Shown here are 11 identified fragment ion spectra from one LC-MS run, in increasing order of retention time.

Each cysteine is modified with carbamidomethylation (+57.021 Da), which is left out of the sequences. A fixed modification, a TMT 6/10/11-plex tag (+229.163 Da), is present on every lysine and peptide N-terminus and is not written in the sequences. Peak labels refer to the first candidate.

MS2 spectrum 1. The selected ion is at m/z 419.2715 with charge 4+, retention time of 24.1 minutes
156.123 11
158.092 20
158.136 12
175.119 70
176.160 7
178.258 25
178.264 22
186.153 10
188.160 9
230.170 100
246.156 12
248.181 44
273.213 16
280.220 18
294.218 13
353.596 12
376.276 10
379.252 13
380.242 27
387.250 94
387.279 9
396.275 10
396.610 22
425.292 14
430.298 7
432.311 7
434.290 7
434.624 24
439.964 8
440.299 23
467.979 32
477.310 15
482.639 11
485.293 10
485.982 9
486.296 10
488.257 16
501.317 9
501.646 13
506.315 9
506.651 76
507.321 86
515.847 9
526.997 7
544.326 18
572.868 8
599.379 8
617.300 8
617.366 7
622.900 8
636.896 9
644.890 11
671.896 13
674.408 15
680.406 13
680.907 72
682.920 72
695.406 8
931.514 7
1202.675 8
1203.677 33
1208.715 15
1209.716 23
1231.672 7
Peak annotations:
| m/z | ion |
|---|---|
| 158.092 | y1-NH3 |
| 175.119 | y1 |
| 230.170 | intact tag |
| 246.156 | y2 |
| 294.218 | b1 2+ |
| 396.275 | b4 3+ |
| 434.290 | b5 3+ |
| 488.257 | y4 |
| 544.326 | y7 2+ |
| 617.300 | y5 |
Putative peptide: KLKENQAR (prob. 90%)
Calculated monoisotopic mass: 1673.0557 Da
Precursor error: +0.7 ppm
Explained intensity: 20%
Bonds covered: 6 of 7

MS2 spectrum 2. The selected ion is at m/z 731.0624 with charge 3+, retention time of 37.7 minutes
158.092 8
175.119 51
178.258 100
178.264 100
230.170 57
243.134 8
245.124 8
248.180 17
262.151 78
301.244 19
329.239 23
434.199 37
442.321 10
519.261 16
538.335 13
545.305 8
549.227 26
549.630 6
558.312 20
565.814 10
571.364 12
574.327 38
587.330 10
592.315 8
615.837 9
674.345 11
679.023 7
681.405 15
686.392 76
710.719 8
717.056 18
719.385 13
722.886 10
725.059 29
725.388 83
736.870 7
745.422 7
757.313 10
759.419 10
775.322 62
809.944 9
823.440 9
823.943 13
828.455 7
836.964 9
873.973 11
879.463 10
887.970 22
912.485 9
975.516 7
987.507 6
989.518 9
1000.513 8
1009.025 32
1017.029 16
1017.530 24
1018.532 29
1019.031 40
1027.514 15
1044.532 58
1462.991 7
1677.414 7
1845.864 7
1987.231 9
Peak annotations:
| m/z | ion |
|---|---|
| 158.092 | y1-NH3 |
| 175.119 | y1 |
| 230.170 | intact tag |
| 519.261 | b3 |
| 545.305 | y4 |
| 558.312 | y12 3+ |
| 565.814 | b6-NH3 2+ |
| 574.327 | b6 2+ |
| 674.345 | y5 |
| 686.392 | b9-NH3 2+ |
| 725.059 | precursor-H2O 3+ |
| 725.388 | precursor-NH3 3+ |
| 759.419 | b10 2+ |
| 823.943 | b11 2+ |
| 828.455 | y12-NH3 2+ |
| 836.964 | y12 2+ |
| 879.463 | b12-NH3 2+ |
| 887.970 | b12 2+ |
| 987.507 | y8 |
| 1000.513 | b14-NH3 2+ |
| 1009.025 | b14 2+ |
| 1027.514 | y9-NH3 |
| 1044.532 | y9 |
Putative peptide: SSDRKDGALEEQIER (prob. 99%)
Calculated monoisotopic mass: 2190.1646 Da
Precursor error: +0.3 ppm
Explained intensity: 42%
Bonds covered: 7 of 14

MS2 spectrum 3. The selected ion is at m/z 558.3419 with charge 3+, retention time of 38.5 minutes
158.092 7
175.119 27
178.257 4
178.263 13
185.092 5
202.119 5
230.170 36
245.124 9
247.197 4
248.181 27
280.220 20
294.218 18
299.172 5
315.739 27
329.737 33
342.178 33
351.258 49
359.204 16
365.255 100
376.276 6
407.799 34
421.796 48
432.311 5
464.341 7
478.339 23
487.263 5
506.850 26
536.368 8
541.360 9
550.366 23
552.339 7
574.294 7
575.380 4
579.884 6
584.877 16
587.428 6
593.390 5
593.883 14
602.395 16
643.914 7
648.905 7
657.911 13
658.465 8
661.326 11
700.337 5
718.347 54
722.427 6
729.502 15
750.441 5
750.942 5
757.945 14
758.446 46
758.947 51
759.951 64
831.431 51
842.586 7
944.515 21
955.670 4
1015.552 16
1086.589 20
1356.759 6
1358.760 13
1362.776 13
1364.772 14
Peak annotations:
| m/z | ion |
|---|---|
| 158.092 | y1-NH3 |
| 175.119 | y1 |
| 185.092 | int. PS |
| 230.170 | intact tag |
| 245.124 | y2-NH3 |
| 294.218 | b1 2+ |
| 329.737 | b2 2+ |
| 342.178 | y3-NH3 |
| 359.204 | y3 |
| 365.255 | b3 2+ |
| 421.796 | b4 2+ |
| 478.339 | b5 2+ |
| 487.263 | y4 |
| 506.850 | b6 2+ |
| 541.360 | b7-H2O 2+ |
| 550.366 | b7 2+ |
| 552.339 | precursor-H2O 3+ |
| 574.294 | y5 |
| 584.877 | b8-H2O 2+ |
| 587.428 | b1 |
| 593.883 | b8 2+ |
| 648.905 | b9-H2O 2+ |
| 657.911 | b9 2+ |
| 658.465 | b2 |
| 661.326 | y6 |
| 700.337 | y7-H2O |
| 718.347 | y7 |
| 729.502 | b3 |
| 831.431 | y8 |
| 842.586 | b4 |
| 944.515 | y9 |
| 955.670 | b5 |
| 1015.552 | y10 |
| 1086.589 | y11 |
Putative peptide: KAAILGSSQPSR (prob. 99%)
Calculated monoisotopic mass: 1672.0037 Da
Precursor error: +0.1 ppm
Explained intensity: 59%
Bonds covered: 10 of 11

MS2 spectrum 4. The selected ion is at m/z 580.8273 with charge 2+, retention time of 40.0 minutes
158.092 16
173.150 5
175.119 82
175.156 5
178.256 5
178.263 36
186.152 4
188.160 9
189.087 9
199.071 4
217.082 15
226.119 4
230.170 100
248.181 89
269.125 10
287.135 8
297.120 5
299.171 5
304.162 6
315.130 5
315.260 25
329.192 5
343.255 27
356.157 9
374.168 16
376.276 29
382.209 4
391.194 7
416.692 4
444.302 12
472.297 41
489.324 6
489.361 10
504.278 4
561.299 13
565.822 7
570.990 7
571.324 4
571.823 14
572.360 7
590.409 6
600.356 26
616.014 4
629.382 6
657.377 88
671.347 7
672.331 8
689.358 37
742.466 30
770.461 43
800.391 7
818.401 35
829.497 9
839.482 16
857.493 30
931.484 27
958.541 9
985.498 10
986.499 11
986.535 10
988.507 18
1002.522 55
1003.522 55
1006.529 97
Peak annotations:
| m/z | ion |
|---|---|
| 158.092 | y1-NH3 |
| 175.119 | y1 |
| 189.087 | int. SE-CO |
| 199.071 | int. SE-H2O |
| 217.082 | int. SE |
| 230.170 | intact tag |
| 287.135 | y2-NH3 |
| 297.120 | int. EQG-H2O |
| 299.171 | int. QGL |
| 304.162 | y2 |
| 315.130 | int. EQG |
| 315.260 | a1 |
| 343.255 | b1 |
| 374.168 | y3-NH3 |
| 391.194 | y3 |
| 444.302 | a2 |
| 472.297 | b2 |
| 504.278 | y4 |
| 561.299 | y5 |
| 571.823 | precursor-H2O 2+ |
| 572.360 | a3 |
| 600.356 | b3 |
| 629.382 | a4 |
| 657.377 | b4 |
| 671.347 | y6-H2O |
| 672.331 | y6-NH3 |
| 689.358 | y6 |
| 742.466 | a5 |
| 770.461 | b5 |
| 800.391 | y7-H2O |
| 818.401 | y7 |
| 829.497 | a6 |
| 839.482 | b6-H2O |
| 857.493 | b6 |
| 958.541 | a7 |
| 986.535 | b7 |
Putative peptide: LEQGLSER (prob. 99%)
Calculated monoisotopic mass: 1159.6400 Da
Precursor error: +0.0 ppm
Explained intensity: 59%
Bonds covered: 7 of 7

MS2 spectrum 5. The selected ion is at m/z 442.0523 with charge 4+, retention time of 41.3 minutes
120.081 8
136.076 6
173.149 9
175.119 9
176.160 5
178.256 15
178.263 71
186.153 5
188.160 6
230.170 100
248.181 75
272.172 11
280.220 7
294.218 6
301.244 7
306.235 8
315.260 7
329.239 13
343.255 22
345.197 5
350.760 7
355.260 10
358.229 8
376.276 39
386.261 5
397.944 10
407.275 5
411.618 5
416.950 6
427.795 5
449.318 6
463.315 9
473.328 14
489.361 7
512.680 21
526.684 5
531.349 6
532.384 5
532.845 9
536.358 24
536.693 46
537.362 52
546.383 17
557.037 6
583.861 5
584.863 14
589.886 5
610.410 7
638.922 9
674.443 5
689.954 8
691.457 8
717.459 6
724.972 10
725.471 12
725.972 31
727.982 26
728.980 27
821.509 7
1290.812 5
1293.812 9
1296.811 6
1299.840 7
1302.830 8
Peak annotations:
| m/z | ion |
|---|---|
| 120.081 | immonium F |
| 230.170 | intact tag |
| 294.218 | b1 2+ |
| 376.276 | y1 |
| 407.275 | b4 3+ |
| 489.361 | y2 |
| 546.383 | y3 |
| 589.886 | y6 2+ |
| 610.410 | b4 2+ |
| 638.922 | b5 2+ |
| 674.443 | y4 |
| 821.509 | y5 |
Putative peptide: KKFQGIK (prob. 90%)
Calculated monoisotopic mass: 1764.1797 Da
Precursor error: +0.2 ppm
Explained intensity: 23%
Bonds covered: 6 of 6

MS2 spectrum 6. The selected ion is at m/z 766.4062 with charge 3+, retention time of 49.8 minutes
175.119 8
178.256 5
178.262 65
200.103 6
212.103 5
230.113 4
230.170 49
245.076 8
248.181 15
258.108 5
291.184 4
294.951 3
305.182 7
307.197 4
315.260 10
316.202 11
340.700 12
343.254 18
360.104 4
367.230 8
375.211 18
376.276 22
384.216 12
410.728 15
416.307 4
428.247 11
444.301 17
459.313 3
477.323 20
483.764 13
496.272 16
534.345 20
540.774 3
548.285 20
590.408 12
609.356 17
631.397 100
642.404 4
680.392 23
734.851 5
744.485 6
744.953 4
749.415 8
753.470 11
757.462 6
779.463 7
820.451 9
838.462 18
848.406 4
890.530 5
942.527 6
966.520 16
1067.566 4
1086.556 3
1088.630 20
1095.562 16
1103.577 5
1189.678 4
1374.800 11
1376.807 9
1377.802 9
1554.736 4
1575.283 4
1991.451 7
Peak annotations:
| m/z | ion |
|---|---|
| 200.103 | int. AQ |
| 212.103 | int. ASA-H2O |
| 230.113 | int. ASA |
| 230.170 | intact tag |
| 245.076 | int. DE |
| 258.108 | int. QE |
| 305.182 | b3 2+ |
| 307.197 | y4-H2O 2+ |
| 316.202 | y4 2+ |
| 340.700 | b4 2+ |
| 360.104 | int. DED |
| 367.230 | b1 |
| 375.211 | b5-H2O 2+ |
| 376.276 | y1 |
| 384.216 | b5 2+ |
| 410.728 | b6-H2O 2+ |
| 459.313 | y2-H2O |
| 477.323 | y2 |
| 483.764 | b7 2+ |
| 496.272 | b2 |
| 534.345 | y3 |
| 548.285 | b8 2+ |
| 609.356 | b3 |
| 631.397 | y4 |
| 680.392 | b4 |
| 744.485 | y5 |
| 749.415 | b5-H2O |
| 820.451 | b6-H2O |
| 838.462 | b6 |
| 966.520 | b7 |
| 1067.566 | a8 |
| 1086.556 | y8-NH3 |
| 1095.562 | b8 |
| 1103.577 | y8 |
Putative peptide: HELASAQEVDEDLPGTK (prob. 99%)
Calculated monoisotopic mass: 2296.1953 Da
Precursor error: +0.7 ppm
Explained intensity: 63%
Bonds covered: 14 of 16

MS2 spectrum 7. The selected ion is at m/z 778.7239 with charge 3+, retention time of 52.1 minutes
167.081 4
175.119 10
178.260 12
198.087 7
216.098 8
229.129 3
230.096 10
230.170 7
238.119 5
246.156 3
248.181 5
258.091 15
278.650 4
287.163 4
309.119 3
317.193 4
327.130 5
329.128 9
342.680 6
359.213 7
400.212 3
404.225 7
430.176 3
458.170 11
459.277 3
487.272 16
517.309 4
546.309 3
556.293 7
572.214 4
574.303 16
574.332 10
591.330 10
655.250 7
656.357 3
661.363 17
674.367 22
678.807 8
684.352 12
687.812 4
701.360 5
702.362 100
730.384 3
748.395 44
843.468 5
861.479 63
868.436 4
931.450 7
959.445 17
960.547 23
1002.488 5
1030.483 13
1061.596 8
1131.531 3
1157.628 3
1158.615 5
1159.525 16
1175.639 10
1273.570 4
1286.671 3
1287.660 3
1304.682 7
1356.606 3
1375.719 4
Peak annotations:
| m/z | ion |
|---|---|
| 175.119 | y1 |
| 198.087 | int. QS-H2O |
| 216.098 | int. QS |
| 229.129 | y2-NH3 |
| 230.096 | int. PC-CO |
| 230.170 | intact tag |
| 246.156 | y2 |
| 258.091 | int. PC |
| 317.193 | y3 |
| 329.128 | int. PCA |
| 359.213 | b1 |
| 404.225 | y4 |
| 458.170 | int. PCAE |
| 459.277 | a2 |
| 487.272 | b2 |
| 517.309 | y5 |
| 546.309 | a3 |
| 556.293 | b3-H2O |
| 572.214 | int. PCAEN |
| 574.303 | b3 |
| 574.332 | y6 |
| 661.363 | y7 |
| 674.367 | a4 |
| 684.352 | b4-H2O |
| 702.362 | b4 |
| 730.384 | y8-H2O |
| 748.395 | y8 |
| 843.468 | y9-H2O |
| 861.479 | y9 |
| 931.450 | a6 |
| 959.445 | b6 |
| 960.547 | y10 |
| 1002.488 | a7 |
| 1030.483 | b7 |
| 1061.596 | y11 |
| 1131.531 | a8 |
| 1157.628 | y12-H2O |
| 1158.615 | y12-NH3 |
| 1159.525 | b8 |
| 1175.639 | y12 |
| 1273.570 | b9 |
| 1286.671 | y13-H2O |
| 1287.660 | y13-NH3 |
| 1304.682 | y13 |
| 1356.606 | b10-H2O |
| 1375.719 | y14 |
Putative peptide: EQSQPCAENTVLSSGLSAAR (prob. 99%)
Calculated monoisotopic mass: 2333.1484 Da
Precursor error: +0.6 ppm
Explained intensity: 86%
Bonds covered: 18 of 19

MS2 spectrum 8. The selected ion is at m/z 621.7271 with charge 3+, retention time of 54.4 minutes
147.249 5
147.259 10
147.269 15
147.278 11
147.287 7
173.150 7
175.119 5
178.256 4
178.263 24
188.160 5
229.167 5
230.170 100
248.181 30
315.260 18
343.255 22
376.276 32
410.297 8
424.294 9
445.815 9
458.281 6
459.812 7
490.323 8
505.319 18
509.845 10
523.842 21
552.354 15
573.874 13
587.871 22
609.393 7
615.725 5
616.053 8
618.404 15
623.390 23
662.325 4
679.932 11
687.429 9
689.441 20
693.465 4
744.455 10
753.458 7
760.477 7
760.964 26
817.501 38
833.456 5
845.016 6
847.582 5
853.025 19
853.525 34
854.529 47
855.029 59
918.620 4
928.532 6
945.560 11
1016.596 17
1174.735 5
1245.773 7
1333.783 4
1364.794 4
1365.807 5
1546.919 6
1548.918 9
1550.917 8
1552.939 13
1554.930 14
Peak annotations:
| m/z | ion |
|---|---|
| 230.170 | intact tag |
| 315.260 | a1 |
| 343.255 | b1 |
| 376.276 | y1 |
| 424.294 | b3 2+ |
| 459.812 | b4 2+ |
| 490.323 | b2 |
| 505.319 | y2 |
| 523.842 | b5 2+ |
| 552.354 | b6 2+ |
| 587.871 | b7 2+ |
| 615.725 | precursor-H2O 3+ |
| 616.053 | precursor-NH3 3+ |
| 618.404 | y3 |
| 623.390 | b8 2+ |
| 679.932 | b9 2+ |
| 687.429 | y9 2+ |
| 689.441 | y4 |
| 744.455 | b10 2+ |
| 760.477 | y5 |
| 760.964 | y10 2+ |
| 817.501 | y6 |
| 847.582 | b3 |
| 918.620 | b4 |
| 928.532 | y7-NH3 |
| 945.560 | y7 |
| 1016.596 | y8 |
| 1174.735 | b7 |
| 1245.773 | b8 |
Putative peptide: IFKAQGAALEK (prob. 99%)
Calculated monoisotopic mass: 1862.1598 Da
Precursor error: -0.2 ppm
Explained intensity: 54%
Bonds covered: 10 of 10

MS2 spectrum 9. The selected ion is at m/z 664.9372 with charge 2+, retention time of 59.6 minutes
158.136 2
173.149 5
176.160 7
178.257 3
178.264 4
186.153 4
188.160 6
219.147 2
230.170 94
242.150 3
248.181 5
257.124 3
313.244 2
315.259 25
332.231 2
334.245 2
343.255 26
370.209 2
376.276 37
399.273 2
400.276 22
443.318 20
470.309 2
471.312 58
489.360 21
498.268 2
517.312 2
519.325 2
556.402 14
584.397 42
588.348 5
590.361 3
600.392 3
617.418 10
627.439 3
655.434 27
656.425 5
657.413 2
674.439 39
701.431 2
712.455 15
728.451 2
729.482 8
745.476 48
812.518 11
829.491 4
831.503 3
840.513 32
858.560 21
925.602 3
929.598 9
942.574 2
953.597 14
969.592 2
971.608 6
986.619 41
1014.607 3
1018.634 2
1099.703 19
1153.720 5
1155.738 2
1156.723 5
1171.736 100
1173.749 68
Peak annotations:
| m/z | ion |
|---|---|
| 230.170 | intact tag |
| 242.150 | int. QL |
| 257.124 | int. AGQ |
| 315.259 | a1 |
| 343.255 | b1 |
| 370.209 | int. IAGQ |
| 376.276 | y1 |
| 400.276 | b2 |
| 443.318 | a3 |
| 471.312 | b3 |
| 489.360 | y2 |
| 556.402 | a4 |
| 584.397 | b4 |
| 600.392 | y3-NH3 |
| 617.418 | y3 |
| 627.439 | a5 |
| 655.434 | b5 |
| 656.425 | precursor-NH3 2+ |
| 657.413 | y4-NH3 |
| 674.439 | y4 |
| 712.455 | b6 |
| 728.451 | y5-NH3 |
| 745.476 | y5 |
| 812.518 | a7 |
| 840.513 | b7 |
| 858.560 | y6 |
| 925.602 | a8 |
| 929.598 | y7 |
| 953.597 | b8 |
| 969.592 | y8-NH3 |
| 986.619 | y8 |
Putative peptide: LGAIAGQLK (prob. 99%)
Calculated monoisotopic mass: 1327.8593 Da
Precursor error: +0.4 ppm
Explained intensity: 69%
Bonds covered: 8 of 8

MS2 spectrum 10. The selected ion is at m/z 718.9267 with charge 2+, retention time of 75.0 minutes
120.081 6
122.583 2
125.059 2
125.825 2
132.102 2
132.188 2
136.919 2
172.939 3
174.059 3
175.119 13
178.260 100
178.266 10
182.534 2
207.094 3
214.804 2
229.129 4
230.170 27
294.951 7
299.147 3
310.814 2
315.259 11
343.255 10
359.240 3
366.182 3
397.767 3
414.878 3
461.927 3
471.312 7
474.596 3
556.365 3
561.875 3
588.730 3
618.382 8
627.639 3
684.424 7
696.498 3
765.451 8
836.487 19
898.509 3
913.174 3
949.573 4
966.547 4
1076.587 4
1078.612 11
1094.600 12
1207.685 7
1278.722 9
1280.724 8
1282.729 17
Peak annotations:
| m/z | ion |
|---|---|
| 120.081 | immonium F |
| 175.119 | y1 |
| 229.129 | y2-NH3 |
| 230.170 | intact tag |
| 315.259 | a1 |
| 343.255 | b1 |
| 359.240 | y3 |
| 366.182 | int. FFA |
| 471.312 | b2 |
| 618.382 | b3 |
| 765.451 | b4 |
| 836.487 | b5 |
| 949.573 | b6 |
| 966.547 | y8 |
| 1076.587 | y9-H2O |
| 1078.612 | b7 |
| 1094.600 | y9 |
Putative peptide: IQFFAIEIAR (prob. 99%)
Calculated monoisotopic mass: 1435.8390 Da
Precursor error: -0.1 ppm
Explained intensity: 40%
Bonds covered: 8 of 9

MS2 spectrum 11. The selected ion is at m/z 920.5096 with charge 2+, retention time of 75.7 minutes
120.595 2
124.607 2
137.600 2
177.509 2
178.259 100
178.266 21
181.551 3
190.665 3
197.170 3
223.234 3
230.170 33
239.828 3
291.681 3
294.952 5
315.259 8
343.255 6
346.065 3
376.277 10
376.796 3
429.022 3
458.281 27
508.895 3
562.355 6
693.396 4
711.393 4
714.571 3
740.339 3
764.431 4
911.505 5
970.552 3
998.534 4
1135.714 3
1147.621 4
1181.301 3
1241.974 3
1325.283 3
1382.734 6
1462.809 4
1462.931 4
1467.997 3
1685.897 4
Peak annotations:
| m/z | ion |
|---|---|
| 230.170 | intact tag |
| 315.259 | a1 |
| 343.255 | b1 |
| 376.277 | y1 |
| 458.281 | b2 |
| 562.355 | y2 |
| 693.396 | y3 |
| 711.393 | b5-H2O |
| 764.431 | y4 |
| 911.505 | y5 |
| 998.534 | y6 |
| 1147.621 | b9 |
| 1382.734 | y10 |
Putative peptide: IDPSSLSFAMWK (prob. 99%)
Calculated monoisotopic mass: 1839.0006 Da
Precursor error: +2.2 ppm
Explained intensity: 37%
Bonds covered: 8 of 11

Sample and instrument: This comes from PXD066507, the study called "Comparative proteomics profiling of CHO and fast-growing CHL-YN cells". Sample origin: Cricetulus griseus. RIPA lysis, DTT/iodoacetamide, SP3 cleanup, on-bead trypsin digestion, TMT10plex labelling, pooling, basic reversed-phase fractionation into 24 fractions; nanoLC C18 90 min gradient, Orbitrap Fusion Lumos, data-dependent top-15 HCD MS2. The sample: tmt channels: CHO-K1-IgG cells, CHL-YN-IgG cells, lung tissue (triplicates); fraction: 23. Enzymatic digestion was performed using trypsin. The instrument was Orbitrap Fusion Lumos, and the fragmentation method was HCD.